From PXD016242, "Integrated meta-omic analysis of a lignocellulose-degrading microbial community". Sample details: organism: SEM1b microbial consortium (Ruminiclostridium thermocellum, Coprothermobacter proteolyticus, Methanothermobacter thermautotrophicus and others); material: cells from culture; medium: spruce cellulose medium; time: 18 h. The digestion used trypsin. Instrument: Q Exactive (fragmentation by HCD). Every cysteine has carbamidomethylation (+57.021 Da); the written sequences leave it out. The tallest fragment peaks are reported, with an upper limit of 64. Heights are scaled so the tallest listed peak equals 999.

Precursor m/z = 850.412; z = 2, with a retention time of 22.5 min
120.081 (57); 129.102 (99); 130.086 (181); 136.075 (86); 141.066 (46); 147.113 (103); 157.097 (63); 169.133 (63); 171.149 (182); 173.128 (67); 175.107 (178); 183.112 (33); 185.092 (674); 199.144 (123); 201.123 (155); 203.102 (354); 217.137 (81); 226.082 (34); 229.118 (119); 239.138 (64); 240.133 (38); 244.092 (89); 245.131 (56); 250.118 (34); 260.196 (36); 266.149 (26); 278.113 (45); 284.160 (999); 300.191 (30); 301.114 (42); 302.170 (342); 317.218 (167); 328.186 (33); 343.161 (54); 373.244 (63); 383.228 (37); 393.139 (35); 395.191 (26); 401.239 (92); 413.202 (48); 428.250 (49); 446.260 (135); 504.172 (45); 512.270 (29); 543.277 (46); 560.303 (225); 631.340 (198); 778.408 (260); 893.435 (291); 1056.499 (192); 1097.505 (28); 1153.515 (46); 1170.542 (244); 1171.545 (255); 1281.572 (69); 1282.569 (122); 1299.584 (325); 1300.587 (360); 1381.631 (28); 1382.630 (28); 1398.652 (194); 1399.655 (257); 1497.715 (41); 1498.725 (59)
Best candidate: TTVVENYDFANEGLK (prob. 99%)
Elemental formula: C75H114N18O27
Intensity explained: 92%
Bond coverage: 13 of 14
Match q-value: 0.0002
Measured neutral mass: 1698.809 Da
Order not shown by the fragments: none
Fragment annotation: b3-H2O 284.160; b2-H2O 185.092; y11 13C 1300.587; b2 203.102; b3 302.170; y11 1299.584; y8 893.435; y7 778.408; y12 13C 1399.655; y10 13C 1171.545; y10 1170.542; y5 560.303; y6 631.340; y12 1398.652; y9 1056.499; internal VV-CO 171.149; y1-NH3 130.086; a2 175.107; y3 317.218; internal TV 201.123; y4 446.260; internal VV 199.144; internal VE 229.118; y1 147.113; y1-H2O 129.102; b4 401.239; internal EN 244.092; imm. Y 136.075; y11-H2O 1281.572; internal TV-CO 173.128; a4 373.244; y13 13C 1498.725; imm. F 120.081; internal VEN 343.161; y4-H2O 428.250; y5-NH3 543.277; y10-NH3 1153.515; internal NY 278.113; internal NEG 301.114; y13 1497.715; b4-H2O 383.228; y2 260.196; internal NYD 393.139; internal NY-CO 250.118; internal EN-H2O 226.082; internal TV-H2O 183.112; internal VVE 328.186; y3-NH3 300.191; b5-H2O 512.270; y12-NH3 13C 1382.630; y12-NH3 1381.631